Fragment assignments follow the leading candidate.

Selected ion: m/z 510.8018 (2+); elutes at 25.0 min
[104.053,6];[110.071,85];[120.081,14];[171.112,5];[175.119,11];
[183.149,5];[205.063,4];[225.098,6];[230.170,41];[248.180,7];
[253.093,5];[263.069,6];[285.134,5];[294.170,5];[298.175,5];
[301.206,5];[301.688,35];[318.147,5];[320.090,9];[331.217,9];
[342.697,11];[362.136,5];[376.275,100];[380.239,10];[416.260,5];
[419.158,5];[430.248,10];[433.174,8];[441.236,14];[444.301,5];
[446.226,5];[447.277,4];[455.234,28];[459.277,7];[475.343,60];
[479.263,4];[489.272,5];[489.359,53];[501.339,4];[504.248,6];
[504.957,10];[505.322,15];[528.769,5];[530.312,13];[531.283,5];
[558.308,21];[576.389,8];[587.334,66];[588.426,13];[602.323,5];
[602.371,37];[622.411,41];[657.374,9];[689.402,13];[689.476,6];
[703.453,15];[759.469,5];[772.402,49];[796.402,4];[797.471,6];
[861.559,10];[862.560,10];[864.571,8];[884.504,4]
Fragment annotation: y1 (376.28), y2 (489.36), y3 (588.43), y4 (703.45), b2 (171.11), b3 (318.15), b4 (433.17), internal-GM[Oxidation]D (320.09), internal-M[Oxidation]DV (362.14), internal-GM[Oxidation]DV (419.16), immonium M (104.05), intact tag (230.17)
Top hit: LGM[Oxidation]DVIK[TMT6plex]
Posterior probability: 0.99
Mods: oxidation on M3 and a TMT 6/10/11-plex tag on K7; Molecular formula: C42[13C]4H82N9[15N]O13S; Calculated monoisotopic mass: 1019.5888 Da; Bond coverage: 5 of 6; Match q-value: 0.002; Neutral mass: 1019.589 Da; Order not shown by the fragments: L1-G2

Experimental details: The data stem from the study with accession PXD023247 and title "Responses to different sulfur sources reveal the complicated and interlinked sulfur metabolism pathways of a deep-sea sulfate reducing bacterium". Sample source (organism): Oceanidesulfovibrio marinus. Digestion of the proteins employed trypsin. Recorded with HCD fragmentation (instrument: Q Exactive Plus).